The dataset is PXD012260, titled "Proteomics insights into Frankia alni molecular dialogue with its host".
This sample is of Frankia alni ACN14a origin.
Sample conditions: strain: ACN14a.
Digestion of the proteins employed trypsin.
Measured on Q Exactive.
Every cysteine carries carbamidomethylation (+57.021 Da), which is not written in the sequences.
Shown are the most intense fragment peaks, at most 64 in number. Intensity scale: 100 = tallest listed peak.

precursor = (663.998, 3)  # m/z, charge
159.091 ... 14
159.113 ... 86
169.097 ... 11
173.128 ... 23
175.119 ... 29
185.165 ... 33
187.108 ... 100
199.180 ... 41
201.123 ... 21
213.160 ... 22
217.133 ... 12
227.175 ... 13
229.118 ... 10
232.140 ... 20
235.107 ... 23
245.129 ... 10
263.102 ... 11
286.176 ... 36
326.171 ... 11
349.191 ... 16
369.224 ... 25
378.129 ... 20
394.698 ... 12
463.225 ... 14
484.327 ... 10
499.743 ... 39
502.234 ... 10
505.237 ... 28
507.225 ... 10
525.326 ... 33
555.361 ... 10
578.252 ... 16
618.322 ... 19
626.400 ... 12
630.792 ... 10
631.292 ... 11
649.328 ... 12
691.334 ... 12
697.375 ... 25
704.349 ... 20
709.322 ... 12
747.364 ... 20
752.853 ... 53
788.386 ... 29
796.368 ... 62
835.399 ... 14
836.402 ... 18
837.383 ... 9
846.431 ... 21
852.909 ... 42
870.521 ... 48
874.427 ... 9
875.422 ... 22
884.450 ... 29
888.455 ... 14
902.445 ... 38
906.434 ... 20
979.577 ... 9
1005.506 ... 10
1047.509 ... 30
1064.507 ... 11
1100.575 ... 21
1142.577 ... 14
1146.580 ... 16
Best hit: SVVISPFFDWN[Deamidated]GDRPPR
Assignment confidence: 98%
Competing matches: none found
PTMs: deamidation on N11 | Monoisotopic mass: 1988.9745 Da | Explained intensity: 54% | Bond coverage: 10 of 16 | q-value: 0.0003 | Protein match: Isoamylase (iam, Q0RNW9) | Position in protein: 159-175 | Stretches of unproven order: S1-V2, P6-F7, F8-D9, W10-N11, G12-D13
Assigned peaks:
159.091 → imm. W
159.113 → a2+
169.097 → b2-H2O+
173.128 → internal IS-CO
175.119 → y1+
185.165 → internal VI-CO
187.108 → b2+
201.123 → internal IS
213.160 → internal VI
217.133 → internal PF-CO
235.107 → internal FD-CO
245.129 → internal PF
263.102 → internal FD
286.176 → b3+
349.191 → y6++
369.224 → y3+
499.743 → y8++
507.225 → internal PFFD
525.326 → y4+
630.792 → y10++
631.292 → y10++ M+1
697.375 → y6+
752.853 → y12++
796.368 → y13++
852.909 → y14++
902.445 → y15++